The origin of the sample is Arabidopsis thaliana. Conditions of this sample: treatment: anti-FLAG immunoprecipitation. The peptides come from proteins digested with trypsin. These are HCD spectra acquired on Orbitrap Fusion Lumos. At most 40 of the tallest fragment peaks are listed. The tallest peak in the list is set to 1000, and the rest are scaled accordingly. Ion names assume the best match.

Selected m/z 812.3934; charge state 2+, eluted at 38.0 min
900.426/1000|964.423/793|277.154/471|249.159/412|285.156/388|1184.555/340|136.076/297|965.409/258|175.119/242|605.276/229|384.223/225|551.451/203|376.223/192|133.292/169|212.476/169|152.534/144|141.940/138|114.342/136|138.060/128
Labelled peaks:
m/z 136.076: Y immonium
m/z 175.119: y1
m/z 249.159: a2
m/z 277.154: b2
m/z 285.156: internal VAN
m/z 376.223: b3
m/z 384.223: internal VANV
m/z 605.276: y5
m/z 900.426: y8-CH4SO
m/z 964.423: y8
Peptide: IYVANVPFDM[Oxidation]PADR, 90%
PTMs: oxidation on M10; Molecular formula: C73H110N18O22S; Precursor mass error: -2.5 ppm; Cleavages seen: 5 of 13; Protein's organism: Arabidopsis thaliana